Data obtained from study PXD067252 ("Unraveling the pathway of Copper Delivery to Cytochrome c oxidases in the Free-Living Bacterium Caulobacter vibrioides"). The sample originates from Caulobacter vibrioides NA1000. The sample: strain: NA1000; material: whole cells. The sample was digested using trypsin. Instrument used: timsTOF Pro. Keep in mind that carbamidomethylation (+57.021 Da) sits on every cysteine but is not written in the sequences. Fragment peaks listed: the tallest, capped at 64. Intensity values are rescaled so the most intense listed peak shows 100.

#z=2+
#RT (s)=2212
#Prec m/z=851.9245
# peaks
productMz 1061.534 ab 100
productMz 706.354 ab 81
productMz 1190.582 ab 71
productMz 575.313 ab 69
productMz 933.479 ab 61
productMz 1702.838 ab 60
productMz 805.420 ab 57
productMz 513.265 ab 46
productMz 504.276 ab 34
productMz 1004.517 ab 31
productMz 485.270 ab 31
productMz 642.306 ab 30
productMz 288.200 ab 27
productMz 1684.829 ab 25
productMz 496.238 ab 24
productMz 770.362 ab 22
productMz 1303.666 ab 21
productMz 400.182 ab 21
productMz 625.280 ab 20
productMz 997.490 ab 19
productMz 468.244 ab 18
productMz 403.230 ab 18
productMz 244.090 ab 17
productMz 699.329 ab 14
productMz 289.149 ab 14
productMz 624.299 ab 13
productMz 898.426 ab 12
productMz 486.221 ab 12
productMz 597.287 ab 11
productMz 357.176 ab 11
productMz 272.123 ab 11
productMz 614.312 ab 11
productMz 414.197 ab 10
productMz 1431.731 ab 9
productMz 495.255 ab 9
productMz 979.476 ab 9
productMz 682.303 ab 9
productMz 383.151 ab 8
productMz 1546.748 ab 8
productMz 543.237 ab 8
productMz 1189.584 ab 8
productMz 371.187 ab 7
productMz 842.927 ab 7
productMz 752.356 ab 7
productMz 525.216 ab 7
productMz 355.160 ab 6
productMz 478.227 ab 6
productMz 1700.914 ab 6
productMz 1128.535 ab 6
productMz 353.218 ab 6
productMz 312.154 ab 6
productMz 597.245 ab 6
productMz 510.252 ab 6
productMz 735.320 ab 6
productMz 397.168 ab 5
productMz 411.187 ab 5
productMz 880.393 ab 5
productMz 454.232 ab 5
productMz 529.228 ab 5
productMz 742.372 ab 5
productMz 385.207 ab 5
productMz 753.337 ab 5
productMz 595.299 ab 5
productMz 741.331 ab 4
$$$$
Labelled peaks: 288.200 y2 +LR, 403.230 y3 +D, 504.276 y4 +T, 575.313 y5 +A, 706.354 y6 +M, 805.420 y7 +V, 933.479 y8 +Q, 1004.517 y9 +A, 1061.534 y10 +G, 1190.582 y11 +E, 1303.666 y12 +L, 1431.731 y13 +Q, 1546.748 y14 +D, 272.123 b3 +GVD, 400.182 b4 +Q, 513.265 b5 +L, 642.306 b6 +E, 699.329 b7 +G, 770.362 b8 +A, 898.426 b9 +Q, 997.490 b10 +V, 1128.535 b11 +M, 383.151 b4-NH3, 495.255 b5-H2O, 496.238 b5-NH3, 624.299 b6-H2O, 625.280 b6-NH3, 682.303 b7-NH3, 752.356 b8-H2O, 753.337 b8-NH3, 979.476 b10-H2O, 485.270 a5, 614.312 a6, 742.372 a8, 842.927 prec-H2O^2, 1702.838 prec, 244.090 int(DQ), 357.176 int(DQL), 486.221 int(DQLE)
Suggested sequence: GVDQLEGAQVMATDLR (prob. 99%)
PTMs: none
Molecular formula: C70H119N21O26S
Theoretical neutral mass: 1701.8356 Da
Share of listed intensity explained: 84%
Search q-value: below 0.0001
Protein's organism: Caulobacter vibrioides
Neutral mass: 1701.834 Da
Order not fixed by the main ion series: G1-V2, L15-R16